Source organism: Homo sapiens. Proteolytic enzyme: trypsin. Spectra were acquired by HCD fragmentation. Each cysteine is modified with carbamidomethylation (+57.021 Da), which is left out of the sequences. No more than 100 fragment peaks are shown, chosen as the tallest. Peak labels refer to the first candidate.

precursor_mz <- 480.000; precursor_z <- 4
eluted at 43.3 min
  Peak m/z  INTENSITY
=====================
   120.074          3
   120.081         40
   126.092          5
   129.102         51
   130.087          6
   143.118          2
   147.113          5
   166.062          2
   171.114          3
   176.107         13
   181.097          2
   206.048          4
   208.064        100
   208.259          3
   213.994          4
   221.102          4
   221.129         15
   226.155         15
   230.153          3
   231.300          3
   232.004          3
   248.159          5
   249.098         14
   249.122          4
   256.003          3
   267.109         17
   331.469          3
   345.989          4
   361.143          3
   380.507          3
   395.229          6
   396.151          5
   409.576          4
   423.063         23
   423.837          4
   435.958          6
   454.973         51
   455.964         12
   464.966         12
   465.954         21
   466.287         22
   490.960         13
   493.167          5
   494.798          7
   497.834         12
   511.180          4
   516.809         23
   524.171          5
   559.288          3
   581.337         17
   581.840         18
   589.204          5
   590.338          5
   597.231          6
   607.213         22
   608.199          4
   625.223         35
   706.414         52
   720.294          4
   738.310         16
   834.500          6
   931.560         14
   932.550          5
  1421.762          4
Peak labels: F immonium (120.081), y1-H2O (129.102), y1-NH3 (130.087), y1 (147.113), FT-CO internal (221.129), PK internal (226.155), y2-H2O (230.153), y2 (248.159), b2-H2O (249.098), FT internal (249.122), b2 (267.109), b6-NH3²⁺ (361.143), y3 (395.229), b3 (396.151), y8²⁺ (466.287), b4-H2O (493.167), b4 (511.180), y9²⁺ (516.809), y10-H2O²⁺ (581.337), y10-H2O²⁺+i (581.840), y10²⁺ (590.338), a5 (597.231), b5-H2O (607.213), b5-NH3 (608.199), b5 (625.223), y6 (706.414), b6-H2O (720.294), b6 (738.310), y7 (834.500), y8 (931.560)
First choice: EHEDNIFTPKPTLFTK
Estimated confidence: 0.99
Modified residues: none; Formula: C88H133N21O27; Theoretical neutral mass: 1915.9680 Da; Explained intensity: 56%; Organism: Homo sapiens; Observed mass: 1915.971 Da; Order not shown by the fragments: E1-H2, P11-L13